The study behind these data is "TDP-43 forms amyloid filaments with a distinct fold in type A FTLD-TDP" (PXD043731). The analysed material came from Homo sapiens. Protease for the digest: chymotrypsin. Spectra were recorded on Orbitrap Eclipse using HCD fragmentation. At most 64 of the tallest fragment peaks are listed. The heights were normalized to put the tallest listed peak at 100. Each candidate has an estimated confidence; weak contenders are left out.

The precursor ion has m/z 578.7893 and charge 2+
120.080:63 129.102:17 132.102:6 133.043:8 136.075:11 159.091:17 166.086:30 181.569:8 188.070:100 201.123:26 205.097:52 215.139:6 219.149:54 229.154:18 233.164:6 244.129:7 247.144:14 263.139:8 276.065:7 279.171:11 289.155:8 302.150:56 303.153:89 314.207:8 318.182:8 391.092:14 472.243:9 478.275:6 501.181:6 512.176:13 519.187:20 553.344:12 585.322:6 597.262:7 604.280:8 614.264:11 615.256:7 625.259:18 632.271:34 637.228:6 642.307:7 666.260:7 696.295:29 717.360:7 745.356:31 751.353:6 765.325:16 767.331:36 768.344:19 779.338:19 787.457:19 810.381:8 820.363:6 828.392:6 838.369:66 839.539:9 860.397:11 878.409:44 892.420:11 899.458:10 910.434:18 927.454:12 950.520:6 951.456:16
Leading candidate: VFC[+57.0215]DDKIIF
Match probability: 0.99
Could also be: none in contention
Formula: C54H81N11O15S; Theoretical neutral mass: 1155.5634 Da; Mass error: +0.5 ppm; Protein match: FACT complex subunit SPT16 (SUPT16H, Q9Y5B9); Residues: 67-75; Peptide ends: one end was not made by the enzyme; Residues whose order the peaks leave open: V1-F2, C3-D5
Peaks accounted for: 166.086 [y1]; 279.171 [y2]; 910.434 [y7]; 247.144 [b2]; 637.228 [b5]; 765.325 [b6]; 878.409 [b7]; 892.420 [y7-H2O]; 860.397 [b7-H2O]; 219.149 [a2]; 391.092 [int C[+57.0215]DD]; 472.243 [int DDKI]; 519.187 [int C[+57.0215]DDK]; 120.080 [immonium F]; 133.043 [immonium C(cam)]